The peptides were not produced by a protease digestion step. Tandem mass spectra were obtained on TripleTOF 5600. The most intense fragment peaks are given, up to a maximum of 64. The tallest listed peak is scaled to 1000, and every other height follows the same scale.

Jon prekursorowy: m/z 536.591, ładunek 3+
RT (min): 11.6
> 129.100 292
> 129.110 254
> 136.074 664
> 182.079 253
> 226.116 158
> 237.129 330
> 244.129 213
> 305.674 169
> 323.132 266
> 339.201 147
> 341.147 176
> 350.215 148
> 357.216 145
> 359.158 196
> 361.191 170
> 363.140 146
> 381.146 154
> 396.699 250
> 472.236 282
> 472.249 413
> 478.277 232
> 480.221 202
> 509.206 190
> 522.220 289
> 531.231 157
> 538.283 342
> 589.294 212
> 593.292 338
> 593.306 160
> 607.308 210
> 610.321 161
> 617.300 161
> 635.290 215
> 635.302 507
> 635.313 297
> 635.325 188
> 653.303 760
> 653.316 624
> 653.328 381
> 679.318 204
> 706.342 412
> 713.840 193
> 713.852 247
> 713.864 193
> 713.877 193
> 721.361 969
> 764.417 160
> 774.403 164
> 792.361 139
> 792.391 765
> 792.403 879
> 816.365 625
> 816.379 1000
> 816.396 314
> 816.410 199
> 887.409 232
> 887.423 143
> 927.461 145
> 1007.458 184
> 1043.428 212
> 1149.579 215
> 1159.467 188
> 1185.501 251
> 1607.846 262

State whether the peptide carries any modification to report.
The answer is no.

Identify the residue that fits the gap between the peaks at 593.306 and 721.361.
That is a gap of 128.055, so it matches glutamine (Q) (residue mass 128.059).

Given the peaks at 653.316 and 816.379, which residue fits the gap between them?
The spacing comes out at 163.063. That corresponds to tyrosine (Y), residue mass 163.063.

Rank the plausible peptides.
* IVHQDQAYDDKIY (prob. 0.99)

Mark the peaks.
{"imm. Y": 136.074, "y1": 182.079, "b3": 350.215, "DDK internal": 359.158, "b6 2+": 361.191, "b7 2+": 396.699, "DDKI internal": 472.236, "b4": 478.277, "VHQD internal": 480.221, "HQDQ internal": 509.206, "YDDK internal": 522.220, "y4": 538.283, "b5": 593.306, "y5-H2O": 635.302, "y5": 653.316, "b12 2+": 713.852, "b6": 721.361, "b7-H2O": 774.403, "b7": 792.403, "y6": 816.379, "y7": 887.409, "b10": 1185.501}

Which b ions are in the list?
b3, b4, b5, b6, b7, b10 and b12.